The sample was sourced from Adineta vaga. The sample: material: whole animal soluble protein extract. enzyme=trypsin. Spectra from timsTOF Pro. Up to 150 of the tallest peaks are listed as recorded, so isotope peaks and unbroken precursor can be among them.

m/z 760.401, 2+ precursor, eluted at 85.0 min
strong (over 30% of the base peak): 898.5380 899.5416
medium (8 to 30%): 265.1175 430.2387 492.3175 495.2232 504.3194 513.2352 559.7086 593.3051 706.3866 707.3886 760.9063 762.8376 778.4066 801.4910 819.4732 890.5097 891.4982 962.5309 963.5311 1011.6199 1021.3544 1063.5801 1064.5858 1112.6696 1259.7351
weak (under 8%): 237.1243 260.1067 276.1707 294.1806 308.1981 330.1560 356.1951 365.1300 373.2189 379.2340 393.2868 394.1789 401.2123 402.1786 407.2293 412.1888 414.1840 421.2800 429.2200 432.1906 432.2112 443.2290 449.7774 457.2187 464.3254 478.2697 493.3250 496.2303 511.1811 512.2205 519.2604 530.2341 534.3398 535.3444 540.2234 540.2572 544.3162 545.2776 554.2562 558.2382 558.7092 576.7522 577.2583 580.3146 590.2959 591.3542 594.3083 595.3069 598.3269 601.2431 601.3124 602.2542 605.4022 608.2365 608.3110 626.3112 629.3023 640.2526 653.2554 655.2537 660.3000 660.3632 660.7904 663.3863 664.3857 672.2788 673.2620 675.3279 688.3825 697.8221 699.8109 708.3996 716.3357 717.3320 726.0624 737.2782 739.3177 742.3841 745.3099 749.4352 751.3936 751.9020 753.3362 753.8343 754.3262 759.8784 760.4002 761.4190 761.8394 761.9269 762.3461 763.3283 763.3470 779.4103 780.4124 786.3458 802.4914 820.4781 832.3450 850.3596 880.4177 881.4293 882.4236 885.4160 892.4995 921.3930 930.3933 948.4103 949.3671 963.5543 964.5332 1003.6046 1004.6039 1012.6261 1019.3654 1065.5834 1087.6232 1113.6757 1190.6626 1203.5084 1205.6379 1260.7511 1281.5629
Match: VGGGWTALDEFLVR
Estimated probability: 90%
PTMs: none
Chemical formula: C70H106N18O20
Monoisotopic mass: 1518.7831 Da
Intensity explained: 18%
Backbone bonds with an ion: 6 of 13
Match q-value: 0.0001
Stretches of unproven order: V1-W5, F11-R14
Identified fragments: b5 457.2187, y4 534.3398, y4 iso1 535.3444, b6-H2O 540.2572, a7 601.3124, b7 629.3023, y5 663.3863, y5 iso1 664.3857, b8 742.3841, prec-H2O²⁺ 751.3936, prec-H2O²⁺ iso1 751.9020, prec²⁺ 760.4002, prec²⁺ iso1 760.9063, y6 778.4066, y6 iso1 779.4103, y6 iso2 780.4124, y7 891.4982, y7 iso1 892.4995, y8 962.5309, y8 iso1 963.5311, y8 iso2 964.5332, y9 1063.5801, y9 iso1 1064.5858, y9 iso2 1065.5834